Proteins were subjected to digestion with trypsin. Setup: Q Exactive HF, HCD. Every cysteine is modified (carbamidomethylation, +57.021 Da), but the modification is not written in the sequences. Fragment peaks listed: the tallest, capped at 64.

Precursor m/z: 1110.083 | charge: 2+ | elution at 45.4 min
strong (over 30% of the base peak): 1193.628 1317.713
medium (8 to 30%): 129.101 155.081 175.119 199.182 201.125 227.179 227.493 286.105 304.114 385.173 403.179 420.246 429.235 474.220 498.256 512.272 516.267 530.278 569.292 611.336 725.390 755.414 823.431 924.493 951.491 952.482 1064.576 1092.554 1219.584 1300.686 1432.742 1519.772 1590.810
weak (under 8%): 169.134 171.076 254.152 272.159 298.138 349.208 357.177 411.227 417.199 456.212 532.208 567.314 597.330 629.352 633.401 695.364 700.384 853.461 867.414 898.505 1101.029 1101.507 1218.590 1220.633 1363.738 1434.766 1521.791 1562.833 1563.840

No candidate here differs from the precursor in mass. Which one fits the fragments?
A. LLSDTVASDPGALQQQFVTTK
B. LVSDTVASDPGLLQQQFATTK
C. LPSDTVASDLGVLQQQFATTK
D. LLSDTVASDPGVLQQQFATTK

Answer: D, LLSDTVASDPGVLQQQFATTK.

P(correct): 99%
Fragment ions: y1-H2O (129.10) | internal PG (155.08) | a2 (199.18) | internal LS (201.13) | b2 (227.18) | internal PGV (254.15) | internal TVA (272.16) | internal SDT-H2O (286.11) | internal SDT (304.11) | y3 (349.21) | b4-H2O (411.23) | internal LSDT (417.20) | y4 (420.25) | b4 (429.24) | b5-H2O (512.27) | b5 (530.28) | y5 (567.31) | b6-H2O (611.34) | b6 (629.35) | y6 (695.36) | b7 (700.38) | y7 (823.43) | y8 (951.49) | y9 (1064.58) | y12-NH3 (1300.69) | y12 (1317.71) | y13 (1432.74) | y14 (1519.77) | y15 (1590.81)